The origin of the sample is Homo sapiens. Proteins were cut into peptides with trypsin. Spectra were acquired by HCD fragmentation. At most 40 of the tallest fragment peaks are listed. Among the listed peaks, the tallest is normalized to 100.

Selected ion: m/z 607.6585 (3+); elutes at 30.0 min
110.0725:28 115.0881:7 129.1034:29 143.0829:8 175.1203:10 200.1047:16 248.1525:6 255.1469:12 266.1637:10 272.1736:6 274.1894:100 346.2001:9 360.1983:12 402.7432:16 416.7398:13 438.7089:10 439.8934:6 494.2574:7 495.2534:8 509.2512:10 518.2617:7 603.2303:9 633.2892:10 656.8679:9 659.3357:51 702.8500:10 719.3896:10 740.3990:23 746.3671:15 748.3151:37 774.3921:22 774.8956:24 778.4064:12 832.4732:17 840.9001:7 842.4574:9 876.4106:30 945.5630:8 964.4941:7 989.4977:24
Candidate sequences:
  HKNEPLIIKDDEDVR - confident
Modifications: none | Chemical formula: C78H129N23O27 | Precursor mass error: +5.9 ppm | Backbone bonds with an ion: 11 of 14 | Taxon: Homo sapiens
Annotation: 110.0725 -> Imm-H; 175.1203 -> y1; 248.1525 -> b2-H2O; 266.1637 -> b2; 274.1894 -> y2; 360.1983 -> b6^2; 416.7398 -> b7^2; 438.7089 -> y7^2; 495.2534 -> y8^2; 509.2512 -> b4; 518.2617 -> y4; 633.2892 -> y5; 656.8679 -> y11^2; 719.3896 -> b6; 748.3151 -> y6; 774.3921 -> b13^2; 774.8956 -> b13^2 iso1; 778.4064 -> y13^2; 832.4732 -> b7; 842.4574 -> y14^2; 876.4106 -> y7; 945.5630 -> b8; 989.4977 -> y8